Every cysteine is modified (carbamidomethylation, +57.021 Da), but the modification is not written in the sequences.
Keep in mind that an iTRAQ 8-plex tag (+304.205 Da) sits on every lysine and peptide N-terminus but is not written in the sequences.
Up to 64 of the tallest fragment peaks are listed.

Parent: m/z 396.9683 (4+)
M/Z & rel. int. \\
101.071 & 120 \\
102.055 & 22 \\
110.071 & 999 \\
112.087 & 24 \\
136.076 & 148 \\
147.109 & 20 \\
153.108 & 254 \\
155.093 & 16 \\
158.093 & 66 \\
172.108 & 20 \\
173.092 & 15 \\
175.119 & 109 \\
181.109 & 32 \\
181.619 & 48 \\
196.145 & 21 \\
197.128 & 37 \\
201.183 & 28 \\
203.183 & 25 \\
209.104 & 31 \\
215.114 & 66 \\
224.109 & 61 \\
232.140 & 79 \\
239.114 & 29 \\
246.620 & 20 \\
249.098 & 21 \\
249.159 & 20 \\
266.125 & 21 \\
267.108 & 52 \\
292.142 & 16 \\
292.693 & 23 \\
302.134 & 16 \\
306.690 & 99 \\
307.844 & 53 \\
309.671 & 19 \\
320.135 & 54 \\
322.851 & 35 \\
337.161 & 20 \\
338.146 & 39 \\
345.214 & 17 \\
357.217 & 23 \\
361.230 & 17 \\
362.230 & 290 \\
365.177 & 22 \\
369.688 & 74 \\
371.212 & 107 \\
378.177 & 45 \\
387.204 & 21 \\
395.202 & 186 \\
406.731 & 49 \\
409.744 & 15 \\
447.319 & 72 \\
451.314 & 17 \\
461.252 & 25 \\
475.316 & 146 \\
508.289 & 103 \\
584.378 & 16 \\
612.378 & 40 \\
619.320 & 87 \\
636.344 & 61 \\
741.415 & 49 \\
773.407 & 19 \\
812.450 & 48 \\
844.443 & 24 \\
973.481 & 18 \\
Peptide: GLHEAHQLYGR [high]
Chemical formula: C63[13C]7H109N22[15N]O19
Calculated monoisotopic mass: 1583.8475 Da
Mass error: -2.2 ppm
Explained intensity: 78%
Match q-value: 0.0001
Neutral mass: 1583.844 Da
Assignments: {"H immonium": 110.071, "b1": 362.230, "y3": 395.202, "Y immonium": 136.076, "b2": 475.316, "Q immonium": 101.071, "y1": 175.119, "b4(2+)": 371.212, "y4": 508.289, "b3(2+)": 306.690, "y5-NH3": 619.320, "y2": 232.140, "a2": 447.319, "y2-NH3": 215.114, "y1-NH3": 158.093, "y5": 636.344, "int HEA-H2O": 320.135, "int HE": 267.108, "b4": 741.415, "b5(2+)": 406.731, "b5": 812.450, "y3-NH3": 378.177, "b3": 612.378, "int HEA": 338.146, "int AH-CO": 181.109, "int AH": 209.104, "int HE-CO": 239.114, "y7": 844.443, "R-NH3 immonium": 112.087, "E immonium": 102.055, "int HQ": 266.125, "y6(2+)": 387.204, "int HE-H2O": 249.098, "int AHQ": 337.161, "y6": 773.407, "y8": 973.481, "a3": 584.378}

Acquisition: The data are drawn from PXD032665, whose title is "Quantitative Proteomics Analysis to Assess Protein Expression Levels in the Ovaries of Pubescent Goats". The biological material was derived from Capra hircus. Sample details: strain: Anhui white goat; material: ovary; itraq mix: prepubertal and pubertal ovaries. The sample was digested using trypsin. Source instrument: Q Exactive HF.